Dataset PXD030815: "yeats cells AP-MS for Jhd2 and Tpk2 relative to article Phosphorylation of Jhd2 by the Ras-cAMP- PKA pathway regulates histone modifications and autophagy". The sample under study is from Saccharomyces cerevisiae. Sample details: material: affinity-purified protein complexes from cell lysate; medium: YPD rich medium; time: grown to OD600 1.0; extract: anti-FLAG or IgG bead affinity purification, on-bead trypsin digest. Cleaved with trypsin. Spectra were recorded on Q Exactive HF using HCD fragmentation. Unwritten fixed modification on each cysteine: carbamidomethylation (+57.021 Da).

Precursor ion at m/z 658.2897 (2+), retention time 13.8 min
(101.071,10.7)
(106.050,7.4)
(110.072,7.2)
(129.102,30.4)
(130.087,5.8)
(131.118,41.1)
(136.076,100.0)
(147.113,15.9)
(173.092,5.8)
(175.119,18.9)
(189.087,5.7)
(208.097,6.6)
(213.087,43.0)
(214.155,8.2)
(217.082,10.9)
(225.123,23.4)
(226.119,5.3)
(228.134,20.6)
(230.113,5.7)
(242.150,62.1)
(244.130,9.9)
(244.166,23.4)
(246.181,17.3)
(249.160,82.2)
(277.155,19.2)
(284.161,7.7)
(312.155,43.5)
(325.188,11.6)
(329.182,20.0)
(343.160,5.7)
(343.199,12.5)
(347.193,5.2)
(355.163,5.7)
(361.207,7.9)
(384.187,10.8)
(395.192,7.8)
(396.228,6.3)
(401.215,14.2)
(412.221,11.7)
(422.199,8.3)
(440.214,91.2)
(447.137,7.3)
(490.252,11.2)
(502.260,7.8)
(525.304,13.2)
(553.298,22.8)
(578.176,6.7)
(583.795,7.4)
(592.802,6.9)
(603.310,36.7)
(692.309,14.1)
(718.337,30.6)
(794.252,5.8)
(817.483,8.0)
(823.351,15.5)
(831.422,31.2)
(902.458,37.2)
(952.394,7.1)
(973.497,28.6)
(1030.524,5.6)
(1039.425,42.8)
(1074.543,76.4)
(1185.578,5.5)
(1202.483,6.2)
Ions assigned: y1 147.11, y2 246.18, y3 361.21, y4 490.25, y6 692.31, y7 823.35, y8 952.39, y9 1039.43, y10 1202.48, b2 277.16, y1-H2O 129.10, y1-NH3 130.09, y3-H2O 343.20, a2 249.16, internal-SDED 447.14, imm(Y) 136.08
Best hit: LYSEMSDEDVK (0.99)
Modified residues: none
Molecular formula: C55H86N12O23S
Cleavages seen: 9 of 10
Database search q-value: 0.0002
Protein: Elongation factor 2 (EFT1, P32324)
Organism: Saccharomyces cerevisiae
Neutral mass: 1314.565 Da
Peptide ends: one end was not made by the enzyme